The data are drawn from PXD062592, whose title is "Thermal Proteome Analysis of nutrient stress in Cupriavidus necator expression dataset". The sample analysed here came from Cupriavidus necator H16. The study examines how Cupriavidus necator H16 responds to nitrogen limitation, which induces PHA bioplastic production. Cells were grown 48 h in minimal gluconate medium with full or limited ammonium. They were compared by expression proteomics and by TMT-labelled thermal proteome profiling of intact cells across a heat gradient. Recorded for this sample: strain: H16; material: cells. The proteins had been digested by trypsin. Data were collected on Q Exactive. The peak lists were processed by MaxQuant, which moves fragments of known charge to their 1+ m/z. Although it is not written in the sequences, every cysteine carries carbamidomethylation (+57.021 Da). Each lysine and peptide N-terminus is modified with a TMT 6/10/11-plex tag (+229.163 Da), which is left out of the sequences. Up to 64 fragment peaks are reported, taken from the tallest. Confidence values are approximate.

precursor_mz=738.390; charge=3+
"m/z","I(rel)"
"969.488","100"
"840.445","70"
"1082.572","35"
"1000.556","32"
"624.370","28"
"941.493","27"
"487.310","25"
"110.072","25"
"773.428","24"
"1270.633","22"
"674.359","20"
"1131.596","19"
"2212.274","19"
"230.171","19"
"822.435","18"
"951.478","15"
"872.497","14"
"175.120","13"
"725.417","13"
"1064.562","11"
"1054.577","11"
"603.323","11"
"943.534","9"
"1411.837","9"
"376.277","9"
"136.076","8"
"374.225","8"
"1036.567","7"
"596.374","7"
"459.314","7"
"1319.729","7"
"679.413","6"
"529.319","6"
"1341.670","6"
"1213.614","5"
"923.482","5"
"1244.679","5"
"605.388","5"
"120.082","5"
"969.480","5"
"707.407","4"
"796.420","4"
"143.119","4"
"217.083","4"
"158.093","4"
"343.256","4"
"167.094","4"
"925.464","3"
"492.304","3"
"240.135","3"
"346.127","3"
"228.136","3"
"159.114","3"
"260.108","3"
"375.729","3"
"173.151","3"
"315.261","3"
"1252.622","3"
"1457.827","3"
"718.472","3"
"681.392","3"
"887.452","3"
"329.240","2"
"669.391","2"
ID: GSLHTDELMGAVVAGNSGLR (prob. 0.99)
PTMs: only the fixed ones
Matched intensity: 69%
Cleavages seen: 14 of 19
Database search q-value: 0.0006
Peaks accounted for: 110.072 imm(H), 158.093 y1-NH3+, 175.120 y1+, 217.083 internal-TD, 228.136 internal-GAV, 230.171 intact tag, 260.108 internal-MGA, 346.127 internal-TDE, 374.225 b2+, 459.314 a3+, 487.310 b3+, 596.374 a4+, 603.323 y6+, 624.370 b4+, 674.359 y7+, 707.407 b5-H2O+, 725.417 b5+, 773.428 y8+, 822.435 b6-H2O+, 840.445 b6+, 872.497 y9+, 941.493 a7+, 943.534 y10+, 951.478 b7-H2O+, 969.480 b7+, 1000.556 y11+, 1054.577 a8+, 1064.562 b8-H2O+, 1082.572 b8+, 1131.596 y12+, 1213.614 b9+, 1244.679 y13+, 1252.622 b10-H2O+, 1270.633 b10+, 1341.670 b11+